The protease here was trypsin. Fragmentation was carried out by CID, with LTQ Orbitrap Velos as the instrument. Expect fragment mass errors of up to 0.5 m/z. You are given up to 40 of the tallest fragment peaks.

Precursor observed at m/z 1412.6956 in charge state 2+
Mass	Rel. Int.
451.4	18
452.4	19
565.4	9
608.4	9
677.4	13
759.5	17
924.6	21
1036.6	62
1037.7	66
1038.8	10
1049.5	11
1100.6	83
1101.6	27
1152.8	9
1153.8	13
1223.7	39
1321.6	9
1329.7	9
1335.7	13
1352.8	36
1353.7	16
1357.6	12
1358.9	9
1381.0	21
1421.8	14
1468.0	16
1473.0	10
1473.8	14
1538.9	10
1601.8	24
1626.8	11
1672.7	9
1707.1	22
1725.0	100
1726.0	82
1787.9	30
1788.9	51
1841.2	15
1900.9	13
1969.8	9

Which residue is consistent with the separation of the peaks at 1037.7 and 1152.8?
With a residue mass of 115.0, aspartate (D) matches the gap of 115.1.

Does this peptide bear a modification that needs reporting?
Yes. Modification entry: an iTRAQ 8-plex tag on the N-terminus, oxidation on M1, carbamidomethylation on C17 and an iTRAQ 8-plex tag on K20.

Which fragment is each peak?
451.4: y1, 452.4: b1, 677.4: y3, 759.5: b4, 924.6: y5, 1037.7: y6, 1038.8: y6 iso1, 1100.6: b7, 1101.6: b7 iso1, 1152.8: y7, 1223.7: y8, 1352.8: y9, 1353.7: y9 iso1, 1357.6: b10, 1468.0: y10, 1601.8: b12, 1672.7: b13, 1725.0: y13, 1726.0: y13 iso1, 1787.9: b14, 1900.9: b15

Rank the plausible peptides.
{"[+304.2054]-M[+15.9949]YGSPEDGSIDEADLSC[+57.0215]ILK[+304.2054]": "99%"}

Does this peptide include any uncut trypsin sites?
Missed cleavages: none.

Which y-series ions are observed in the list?
y1, y3, y5, y6, y7, y8, y9, y10 and y13.

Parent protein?
Lysophosphatidylcholine acyltransferase 1 (Lpcat1, Q1HAQ0, Rattus norvegicus), residues 427 to 446 (not unique: other genes encoding it, 1).

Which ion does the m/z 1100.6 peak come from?
m/z 1100.6 is identified as b7, representing the first 7 residues (MYGSPED), charge 1+.